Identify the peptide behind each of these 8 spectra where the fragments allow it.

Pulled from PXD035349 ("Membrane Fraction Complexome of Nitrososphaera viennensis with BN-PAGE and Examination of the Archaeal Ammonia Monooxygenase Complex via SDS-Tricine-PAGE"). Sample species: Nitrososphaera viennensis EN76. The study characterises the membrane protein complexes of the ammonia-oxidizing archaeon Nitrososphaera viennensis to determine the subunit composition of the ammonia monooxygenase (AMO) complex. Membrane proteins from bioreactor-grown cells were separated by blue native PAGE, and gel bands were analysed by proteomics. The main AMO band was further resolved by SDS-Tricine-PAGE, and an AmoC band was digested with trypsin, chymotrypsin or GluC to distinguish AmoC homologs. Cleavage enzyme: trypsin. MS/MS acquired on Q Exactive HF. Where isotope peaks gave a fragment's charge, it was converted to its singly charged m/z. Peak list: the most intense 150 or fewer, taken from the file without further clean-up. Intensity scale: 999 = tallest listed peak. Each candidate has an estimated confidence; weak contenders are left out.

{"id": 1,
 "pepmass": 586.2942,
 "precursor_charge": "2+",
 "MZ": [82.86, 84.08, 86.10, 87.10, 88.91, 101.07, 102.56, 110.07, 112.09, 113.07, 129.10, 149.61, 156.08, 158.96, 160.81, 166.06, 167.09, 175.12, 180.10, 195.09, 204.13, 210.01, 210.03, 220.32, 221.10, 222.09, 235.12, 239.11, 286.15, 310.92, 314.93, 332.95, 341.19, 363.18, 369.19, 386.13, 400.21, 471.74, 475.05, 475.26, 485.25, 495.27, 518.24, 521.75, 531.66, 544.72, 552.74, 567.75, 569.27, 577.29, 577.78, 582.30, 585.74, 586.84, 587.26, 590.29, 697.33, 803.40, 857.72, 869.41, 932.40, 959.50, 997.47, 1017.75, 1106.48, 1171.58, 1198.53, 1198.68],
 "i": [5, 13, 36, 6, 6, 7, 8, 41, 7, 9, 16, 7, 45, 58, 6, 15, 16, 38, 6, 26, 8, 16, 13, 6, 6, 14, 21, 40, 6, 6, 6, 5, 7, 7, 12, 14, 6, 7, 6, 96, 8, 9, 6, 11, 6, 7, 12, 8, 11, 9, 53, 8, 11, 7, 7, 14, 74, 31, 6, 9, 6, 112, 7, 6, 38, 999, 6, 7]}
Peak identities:
175.12 → y1
475.26 → y4
590.29 → y5
803.40 → y7
959.50 → y8
369.19 → b3
582.30 → b5
697.33 → b6
869.41 → b8
997.47 → b9
286.15 → y2-NH3
471.74 → y8-NH3++
341.19 → a3
577.29 → precursor-H2O++
577.78 → precursor-NH3++
1171.58 → precursor
485.25 → int(DRNV)
101.07 → immonium Q
112.09 → immonium R-NH3
Putative peptide: PDRNVDTAQR
Match confidence: very high, 99%
Mods: none; Calculated mass: 1170.5741 Da; Precursor error: -0.3 ppm; From protein: Uncharacterized protein (NVIE_016740, A0A060HS03); Position in protein: 352-361; Specificity: one end was not made by the enzyme

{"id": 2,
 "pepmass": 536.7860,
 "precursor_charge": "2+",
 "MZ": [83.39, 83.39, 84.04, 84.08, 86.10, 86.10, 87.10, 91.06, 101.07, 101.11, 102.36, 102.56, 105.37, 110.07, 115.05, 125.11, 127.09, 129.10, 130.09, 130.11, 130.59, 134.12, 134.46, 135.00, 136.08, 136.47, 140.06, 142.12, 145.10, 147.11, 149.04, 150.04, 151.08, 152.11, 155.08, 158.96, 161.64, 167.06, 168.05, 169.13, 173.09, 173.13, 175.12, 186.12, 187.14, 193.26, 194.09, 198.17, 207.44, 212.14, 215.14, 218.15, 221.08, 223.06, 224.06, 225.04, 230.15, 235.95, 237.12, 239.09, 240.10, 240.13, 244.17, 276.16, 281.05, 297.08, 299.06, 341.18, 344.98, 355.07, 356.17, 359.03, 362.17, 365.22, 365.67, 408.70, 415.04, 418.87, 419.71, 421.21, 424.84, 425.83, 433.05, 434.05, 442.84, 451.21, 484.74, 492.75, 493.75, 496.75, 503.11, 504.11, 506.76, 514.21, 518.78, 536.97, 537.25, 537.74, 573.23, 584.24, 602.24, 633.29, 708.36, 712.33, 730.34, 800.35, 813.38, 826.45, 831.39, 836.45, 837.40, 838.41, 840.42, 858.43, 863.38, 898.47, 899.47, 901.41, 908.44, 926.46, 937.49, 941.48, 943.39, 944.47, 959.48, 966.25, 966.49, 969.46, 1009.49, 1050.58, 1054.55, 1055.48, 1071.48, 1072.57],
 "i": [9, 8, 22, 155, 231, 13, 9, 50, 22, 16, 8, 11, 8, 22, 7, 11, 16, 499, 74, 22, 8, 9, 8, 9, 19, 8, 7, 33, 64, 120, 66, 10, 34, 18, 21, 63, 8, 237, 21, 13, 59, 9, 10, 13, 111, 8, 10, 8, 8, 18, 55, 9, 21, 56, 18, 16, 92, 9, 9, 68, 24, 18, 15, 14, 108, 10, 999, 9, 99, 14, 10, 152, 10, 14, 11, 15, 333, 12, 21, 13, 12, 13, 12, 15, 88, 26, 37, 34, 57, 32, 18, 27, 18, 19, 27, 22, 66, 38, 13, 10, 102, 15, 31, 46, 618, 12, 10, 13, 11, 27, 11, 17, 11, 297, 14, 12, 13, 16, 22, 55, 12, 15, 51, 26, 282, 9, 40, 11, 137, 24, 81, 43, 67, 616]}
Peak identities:
147.11 → y1
633.29 → y5
730.34 → y6
365.67 → y6++
858.43 → y7
959.48 → y8
215.14 → b2
926.46 → b8
129.10 → y1-H2O
130.09 → y1-NH3
712.33 → y6-H2O
840.42 → y7-H2O
421.21 → y7-NH3++
941.48 → y8-H2O
908.44 → b8-H2O
187.14 → a2
898.47 → a8
1072.57 → precursor
362.17 → int(PYT)
584.24 → int(PYTAE(+21.98))
84.08 → immonium K-NH3
86.10 → immonium L/I
101.11 → immonium K
136.08 → immonium Y
87.10 → immonium L/I isotope
130.11 → y1-H2O isotope
899.47 → a8 isotope
Putative peptide: LTKPYTAEK, carrying a sodium ion in place of a proton (+21.982 Da) at an undetermined site
Match confidence: high, 90%
From protein: Archaeal A1A0-type ATP synthase, subunit C (atpC, A0A060HTY0); Position in protein: 58-66

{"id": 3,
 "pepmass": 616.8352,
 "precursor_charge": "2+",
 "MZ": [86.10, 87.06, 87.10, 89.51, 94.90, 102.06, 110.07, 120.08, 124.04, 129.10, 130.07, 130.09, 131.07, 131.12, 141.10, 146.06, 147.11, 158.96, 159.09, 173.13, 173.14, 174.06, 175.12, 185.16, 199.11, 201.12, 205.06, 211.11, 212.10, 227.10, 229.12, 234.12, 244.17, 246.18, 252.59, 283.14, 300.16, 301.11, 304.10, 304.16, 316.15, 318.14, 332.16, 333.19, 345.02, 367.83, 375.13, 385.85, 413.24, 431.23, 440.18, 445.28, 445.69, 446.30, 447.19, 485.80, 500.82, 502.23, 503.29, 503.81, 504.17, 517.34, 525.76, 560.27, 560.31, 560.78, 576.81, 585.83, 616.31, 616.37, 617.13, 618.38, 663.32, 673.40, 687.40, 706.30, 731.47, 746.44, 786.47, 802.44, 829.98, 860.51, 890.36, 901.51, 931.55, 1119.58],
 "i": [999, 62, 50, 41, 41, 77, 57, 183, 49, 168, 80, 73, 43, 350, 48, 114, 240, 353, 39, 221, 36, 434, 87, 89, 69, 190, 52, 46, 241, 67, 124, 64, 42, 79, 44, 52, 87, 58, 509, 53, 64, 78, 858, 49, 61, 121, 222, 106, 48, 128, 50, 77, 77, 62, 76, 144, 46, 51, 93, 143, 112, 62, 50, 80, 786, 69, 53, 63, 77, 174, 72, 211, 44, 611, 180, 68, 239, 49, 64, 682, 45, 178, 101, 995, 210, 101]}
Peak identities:
175.12 → y1
333.19 → y3
503.29 → y5
560.31 → y6
673.40 → y7
802.44 → y8
901.51 → y9
1119.58 → y10
332.16 → b2
431.23 → b3
560.27 → b4
304.16 → a2
173.13 → int(LS-CO)
201.12 → int(LS)
211.11 → int(VE-H2O)
229.12 → int(VE)
300.16 → int(ELG)
318.14 → int(W(+31.99)V)
447.19 → int(W(+31.99)VE)
86.10 → immonium L/I
102.06 → immonium E
159.09 → immonium W
87.10 → immonium L/I isotope
Putative peptide: LW(+31.99)VELGGLSAR
Match confidence: high, 90%
Mods: dioxidation on W2; Calculated mass: 1231.6561 Da; Precursor error: -0.2 ppm; From protein: Protein translocase subunit SecY (secY, A0A060HJD1); Position in protein: 373-383

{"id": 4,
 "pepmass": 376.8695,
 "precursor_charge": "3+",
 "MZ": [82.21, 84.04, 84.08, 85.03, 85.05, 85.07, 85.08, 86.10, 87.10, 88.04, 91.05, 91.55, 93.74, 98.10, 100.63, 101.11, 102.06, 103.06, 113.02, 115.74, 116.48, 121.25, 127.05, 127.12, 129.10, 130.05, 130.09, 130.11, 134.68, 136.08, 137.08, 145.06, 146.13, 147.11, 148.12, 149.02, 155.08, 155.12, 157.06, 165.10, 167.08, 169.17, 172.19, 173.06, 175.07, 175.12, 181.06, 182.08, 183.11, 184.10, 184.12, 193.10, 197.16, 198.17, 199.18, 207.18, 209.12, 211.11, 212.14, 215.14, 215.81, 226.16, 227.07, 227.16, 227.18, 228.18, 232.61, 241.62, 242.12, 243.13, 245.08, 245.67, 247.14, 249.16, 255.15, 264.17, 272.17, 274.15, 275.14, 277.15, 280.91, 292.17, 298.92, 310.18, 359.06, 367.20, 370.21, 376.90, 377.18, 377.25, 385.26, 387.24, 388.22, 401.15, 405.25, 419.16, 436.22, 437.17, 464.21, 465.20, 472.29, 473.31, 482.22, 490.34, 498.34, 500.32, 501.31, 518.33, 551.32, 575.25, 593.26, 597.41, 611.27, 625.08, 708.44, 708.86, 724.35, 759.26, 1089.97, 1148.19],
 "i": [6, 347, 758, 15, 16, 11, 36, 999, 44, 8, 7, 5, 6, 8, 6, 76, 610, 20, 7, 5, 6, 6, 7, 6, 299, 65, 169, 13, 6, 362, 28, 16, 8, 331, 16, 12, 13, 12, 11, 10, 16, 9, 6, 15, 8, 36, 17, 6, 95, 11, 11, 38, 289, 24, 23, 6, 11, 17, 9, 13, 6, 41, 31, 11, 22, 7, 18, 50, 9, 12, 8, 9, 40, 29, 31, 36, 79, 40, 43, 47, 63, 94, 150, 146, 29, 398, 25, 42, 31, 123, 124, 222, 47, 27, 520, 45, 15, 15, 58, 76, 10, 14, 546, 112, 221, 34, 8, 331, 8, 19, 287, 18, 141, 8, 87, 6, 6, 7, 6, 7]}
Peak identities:
147.11 → y1
310.18 → y2
367.20 → y3
184.10 → y3++
482.22 → y4
241.62 → y4++
611.27 → y5
724.35 → y6
292.17 → b2
405.25 → b3
518.33 → b4
129.10 → y1-H2O
130.09 → y1-NH3
464.21 → y4-H2O
465.20 → y4-NH3
593.26 → y5-H2O
274.15 → b2-H2O
275.14 → b2-NH3
387.24 → b3-H2O
388.22 → b3-NH3
500.32 → b4-H2O
501.31 → b4-NH3
101.11 → a1
264.17 → a2
490.34 → a4
145.06 → int(N(+0.98)G-CO)
173.06 → int(N(+0.98)G)
199.18 → int(LL-CO)
215.14 → int(LE-CO)
227.07 → int(EN(+0.98)-H2O)
227.18 → int(LL)
243.13 → int(LE)
245.08 → int(EN(+0.98))
249.16 → int(YL-CO)
277.15 → int(YL)
84.04 → immonium E-H2O
84.08 → immonium K-NH3
86.10 → immonium L/I
102.06 → immonium E
136.08 → immonium Y
85.05 → immonium E-H2O isotope
87.10 → immonium L/I isotope
103.06 → immonium E isotope
130.11 → y1-H2O isotope
137.08 → immonium Y isotope
148.12 → y1 isotope
228.18 → int(LL) isotope
242.12 → y4++ isotope
Putative peptide: KYLLEN(+0.98)GYK
Match confidence: very high, 99%
Mods: deamidation on N6; Calculated mass: 1127.5863 Da; Precursor error: +0.3 ppm; From protein: ABC uptake transporter, substrate-binding protein (NVIE_024150, A0A060HND3); Position in protein: 175-183

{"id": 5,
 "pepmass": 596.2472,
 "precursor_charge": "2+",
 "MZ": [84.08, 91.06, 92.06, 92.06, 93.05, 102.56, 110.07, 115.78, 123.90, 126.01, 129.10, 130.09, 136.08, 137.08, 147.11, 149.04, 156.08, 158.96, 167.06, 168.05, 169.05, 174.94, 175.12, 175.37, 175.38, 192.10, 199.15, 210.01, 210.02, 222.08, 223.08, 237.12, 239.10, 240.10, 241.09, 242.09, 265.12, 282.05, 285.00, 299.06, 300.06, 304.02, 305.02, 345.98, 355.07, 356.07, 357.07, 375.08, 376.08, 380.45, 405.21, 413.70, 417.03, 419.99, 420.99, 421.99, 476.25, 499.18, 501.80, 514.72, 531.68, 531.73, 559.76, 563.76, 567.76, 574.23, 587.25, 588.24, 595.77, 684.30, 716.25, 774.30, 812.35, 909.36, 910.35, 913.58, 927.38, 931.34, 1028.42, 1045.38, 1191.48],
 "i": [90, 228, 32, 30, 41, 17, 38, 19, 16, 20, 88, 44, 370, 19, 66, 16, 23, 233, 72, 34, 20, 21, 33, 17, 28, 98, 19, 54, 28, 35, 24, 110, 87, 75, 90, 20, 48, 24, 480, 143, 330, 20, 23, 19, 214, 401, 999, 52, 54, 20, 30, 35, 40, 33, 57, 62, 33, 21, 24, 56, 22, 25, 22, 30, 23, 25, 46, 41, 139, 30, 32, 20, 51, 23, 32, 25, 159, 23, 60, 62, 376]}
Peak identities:
147.11 → y1
405.21 → y4
476.25 → y5
684.30 → y7
812.35 → y8
927.38 → y9
1028.42 → y10
514.72 → y10++
265.12 → b2
716.25 → b6
931.34 → b9
1045.38 → b10
129.10 → y1-H2O
130.09 → y1-NH3
909.36 → y9-H2O
910.35 → y9-NH3
237.12 → a2
587.25 → precursor-H2O++
84.08 → immonium K-NH3
136.08 → immonium Y
137.08 → immonium Y isotope
Putative peptide: YTDQADASGNK with a sodium ion in place of a proton (+21.982 Da); the site is not settled
Match confidence: moderate, 75%

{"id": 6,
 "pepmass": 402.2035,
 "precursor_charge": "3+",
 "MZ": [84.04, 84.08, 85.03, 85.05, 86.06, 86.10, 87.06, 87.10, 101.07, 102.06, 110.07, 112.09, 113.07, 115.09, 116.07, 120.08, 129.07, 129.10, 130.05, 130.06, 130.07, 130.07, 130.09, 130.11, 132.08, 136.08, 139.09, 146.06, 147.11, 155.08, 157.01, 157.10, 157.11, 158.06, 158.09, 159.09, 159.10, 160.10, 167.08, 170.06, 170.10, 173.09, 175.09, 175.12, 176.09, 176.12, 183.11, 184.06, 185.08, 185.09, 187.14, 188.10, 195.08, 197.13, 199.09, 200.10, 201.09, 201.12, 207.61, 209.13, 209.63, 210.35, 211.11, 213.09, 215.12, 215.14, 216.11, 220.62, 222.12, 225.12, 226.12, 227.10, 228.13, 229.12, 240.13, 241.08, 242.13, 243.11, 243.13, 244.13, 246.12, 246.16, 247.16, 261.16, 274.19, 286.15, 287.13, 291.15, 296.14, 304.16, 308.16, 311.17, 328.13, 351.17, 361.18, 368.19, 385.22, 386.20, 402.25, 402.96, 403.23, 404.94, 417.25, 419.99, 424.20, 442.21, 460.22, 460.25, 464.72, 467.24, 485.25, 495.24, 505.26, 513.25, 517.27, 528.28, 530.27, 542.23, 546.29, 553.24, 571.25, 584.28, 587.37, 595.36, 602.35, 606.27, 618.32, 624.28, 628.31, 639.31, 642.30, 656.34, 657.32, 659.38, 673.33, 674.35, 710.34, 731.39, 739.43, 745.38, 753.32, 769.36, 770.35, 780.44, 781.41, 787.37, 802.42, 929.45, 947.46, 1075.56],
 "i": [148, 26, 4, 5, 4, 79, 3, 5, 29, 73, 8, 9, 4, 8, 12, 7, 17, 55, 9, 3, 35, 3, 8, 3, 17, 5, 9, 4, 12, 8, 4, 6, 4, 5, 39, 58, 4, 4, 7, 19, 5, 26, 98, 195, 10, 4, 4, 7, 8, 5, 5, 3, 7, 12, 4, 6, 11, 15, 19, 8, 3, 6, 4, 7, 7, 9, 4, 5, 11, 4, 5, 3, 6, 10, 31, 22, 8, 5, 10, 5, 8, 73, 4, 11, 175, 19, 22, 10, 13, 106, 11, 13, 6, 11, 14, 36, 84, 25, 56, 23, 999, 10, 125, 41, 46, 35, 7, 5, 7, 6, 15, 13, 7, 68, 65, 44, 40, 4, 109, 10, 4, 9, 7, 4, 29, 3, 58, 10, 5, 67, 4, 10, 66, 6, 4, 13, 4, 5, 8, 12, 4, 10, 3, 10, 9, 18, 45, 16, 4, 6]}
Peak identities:
175.12 → y1
304.16 → y2
417.25 → y3
209.13 → y3++
546.29 → y4
674.35 → y5
745.38 → y6
947.46 → y7
1075.56 → y8
460.22 → b3
157.11 → y1-H2O
158.09 → y1-NH3
286.15 → y2-H2O
287.13 → y2-NH3
528.28 → y4-H2O
656.34 → y5-H2O
657.32 → y5-NH3
929.45 → y7-H2O
240.13 → b2-H2O
442.21 → b3-H2O
513.25 → b4-H2O
770.35 → b6-H2O
102.06 → a1
530.27 → int(KW(+15.99)AQ)
84.04 → immonium E-H2O
84.08 → immonium K-NH3
86.10 → immonium L/I
101.07 → immonium Q
112.09 → immonium R-NH3
159.09 → immonium W
85.05 → immonium E-H2O isotope
87.10 → immonium L/I isotope
160.10 → immonium W isotope
176.12 → y1 isotope
209.63 → y3++ isotope
Putative peptide: EKW(+15.99)AQELER
Match confidence: moderate, 75%

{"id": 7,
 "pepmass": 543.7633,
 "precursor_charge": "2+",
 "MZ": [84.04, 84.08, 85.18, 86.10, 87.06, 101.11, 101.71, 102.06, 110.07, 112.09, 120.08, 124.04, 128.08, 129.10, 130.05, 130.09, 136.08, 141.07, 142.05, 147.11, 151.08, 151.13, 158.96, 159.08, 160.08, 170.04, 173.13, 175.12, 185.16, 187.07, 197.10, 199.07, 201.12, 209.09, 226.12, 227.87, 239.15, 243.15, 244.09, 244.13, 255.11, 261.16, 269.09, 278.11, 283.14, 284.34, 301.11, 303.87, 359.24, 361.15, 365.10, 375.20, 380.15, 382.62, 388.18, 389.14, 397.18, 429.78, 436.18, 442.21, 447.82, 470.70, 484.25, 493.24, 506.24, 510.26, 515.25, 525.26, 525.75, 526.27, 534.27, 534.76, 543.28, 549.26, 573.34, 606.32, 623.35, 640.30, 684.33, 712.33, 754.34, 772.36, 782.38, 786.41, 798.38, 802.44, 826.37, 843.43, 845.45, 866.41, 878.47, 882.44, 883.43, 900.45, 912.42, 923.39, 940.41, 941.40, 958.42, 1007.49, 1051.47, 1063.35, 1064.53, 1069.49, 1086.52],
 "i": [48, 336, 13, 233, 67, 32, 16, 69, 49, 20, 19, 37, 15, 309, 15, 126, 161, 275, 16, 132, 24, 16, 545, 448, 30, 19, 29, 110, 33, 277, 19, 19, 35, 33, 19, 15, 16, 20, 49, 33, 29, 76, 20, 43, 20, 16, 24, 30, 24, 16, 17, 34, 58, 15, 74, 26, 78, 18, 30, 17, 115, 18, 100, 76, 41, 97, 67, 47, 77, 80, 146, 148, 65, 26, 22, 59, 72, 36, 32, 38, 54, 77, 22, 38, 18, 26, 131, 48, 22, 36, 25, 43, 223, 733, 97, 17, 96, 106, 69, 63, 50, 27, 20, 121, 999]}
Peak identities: no ion series assigned
Putative peptide: no confident match

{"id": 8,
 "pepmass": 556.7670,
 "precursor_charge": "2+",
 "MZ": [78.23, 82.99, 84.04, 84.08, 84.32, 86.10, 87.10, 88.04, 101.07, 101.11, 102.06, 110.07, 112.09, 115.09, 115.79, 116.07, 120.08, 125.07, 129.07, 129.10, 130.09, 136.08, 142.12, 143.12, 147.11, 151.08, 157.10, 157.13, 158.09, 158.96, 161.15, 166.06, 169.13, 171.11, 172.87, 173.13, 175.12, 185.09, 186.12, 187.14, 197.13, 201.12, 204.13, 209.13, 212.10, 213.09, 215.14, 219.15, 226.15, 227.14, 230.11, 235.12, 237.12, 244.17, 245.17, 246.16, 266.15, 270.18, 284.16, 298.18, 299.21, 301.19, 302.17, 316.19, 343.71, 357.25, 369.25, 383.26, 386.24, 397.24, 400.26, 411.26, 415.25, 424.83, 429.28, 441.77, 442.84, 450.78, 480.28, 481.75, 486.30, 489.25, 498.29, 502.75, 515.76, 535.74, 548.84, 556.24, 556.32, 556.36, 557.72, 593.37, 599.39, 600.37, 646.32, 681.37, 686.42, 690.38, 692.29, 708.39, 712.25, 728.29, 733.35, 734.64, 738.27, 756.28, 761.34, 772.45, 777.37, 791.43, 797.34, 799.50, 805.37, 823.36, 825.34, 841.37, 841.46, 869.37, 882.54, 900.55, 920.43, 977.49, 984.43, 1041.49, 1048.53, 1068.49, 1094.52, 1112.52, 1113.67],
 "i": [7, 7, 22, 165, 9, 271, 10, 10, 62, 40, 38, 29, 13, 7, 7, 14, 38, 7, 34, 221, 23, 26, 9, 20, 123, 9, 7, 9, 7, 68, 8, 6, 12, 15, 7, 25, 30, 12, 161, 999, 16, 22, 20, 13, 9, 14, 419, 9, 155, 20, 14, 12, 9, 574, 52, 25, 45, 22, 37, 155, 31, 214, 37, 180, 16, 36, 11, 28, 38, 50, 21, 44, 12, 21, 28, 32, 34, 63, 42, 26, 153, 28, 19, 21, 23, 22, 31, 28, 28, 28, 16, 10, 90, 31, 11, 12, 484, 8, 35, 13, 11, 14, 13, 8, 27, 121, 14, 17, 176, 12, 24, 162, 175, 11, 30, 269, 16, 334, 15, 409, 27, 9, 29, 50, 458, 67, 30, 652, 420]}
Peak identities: no ion series assigned
Putative peptide: no reliable match